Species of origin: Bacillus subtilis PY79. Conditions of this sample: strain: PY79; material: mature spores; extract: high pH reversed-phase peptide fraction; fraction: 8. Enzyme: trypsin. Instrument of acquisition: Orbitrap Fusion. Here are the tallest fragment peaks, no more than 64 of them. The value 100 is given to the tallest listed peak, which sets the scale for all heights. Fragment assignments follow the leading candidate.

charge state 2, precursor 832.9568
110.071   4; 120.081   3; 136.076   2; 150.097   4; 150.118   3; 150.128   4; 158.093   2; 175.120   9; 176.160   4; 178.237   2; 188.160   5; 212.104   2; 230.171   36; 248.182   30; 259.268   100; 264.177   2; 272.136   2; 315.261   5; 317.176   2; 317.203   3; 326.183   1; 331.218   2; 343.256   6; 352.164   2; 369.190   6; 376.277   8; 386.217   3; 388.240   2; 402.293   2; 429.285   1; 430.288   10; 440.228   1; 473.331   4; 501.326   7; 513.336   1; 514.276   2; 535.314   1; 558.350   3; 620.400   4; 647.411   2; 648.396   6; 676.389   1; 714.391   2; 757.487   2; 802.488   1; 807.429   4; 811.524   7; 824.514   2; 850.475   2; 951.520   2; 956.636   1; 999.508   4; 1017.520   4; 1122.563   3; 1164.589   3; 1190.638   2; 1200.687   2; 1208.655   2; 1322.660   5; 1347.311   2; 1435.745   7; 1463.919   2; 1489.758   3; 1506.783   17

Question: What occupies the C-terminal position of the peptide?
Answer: Residue: arginine (R).

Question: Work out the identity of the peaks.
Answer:
175.120 → y1
386.217 → y3
514.276 → y5
714.391 → y7
1017.520 → y9
1164.589 → y10
1322.660 → y12
343.256 → b1
430.288 → b2
501.326 → b3
648.396 → b4
850.475 → b5
951.520 → b6
1208.655 → b9
158.093 → y1-17
272.136 → y2-17
369.190 → y3-17
440.228 → y4-17
999.508 → y9-18
1190.638 → b9-18
315.261 → a1
402.293 → a2
473.331 → a3
620.400 → a4
120.081 → immonium F
230.171 → intact tag

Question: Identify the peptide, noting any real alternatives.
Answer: (tmt)-LSAFW(ox)TSLGAPNR, probable

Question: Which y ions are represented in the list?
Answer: y1, y3, y5, y7, y9, y10 and y12.

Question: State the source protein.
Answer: Probable NADH-dependent butanol dehydrogenase 1 (yugJ, O05239), residues 332 to 344.

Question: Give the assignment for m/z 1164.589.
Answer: m/z: 1164.589 | Ion: y10 | Description: the last 10 residues (FWTSLGAPNR), charge 1+

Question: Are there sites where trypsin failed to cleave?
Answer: None present.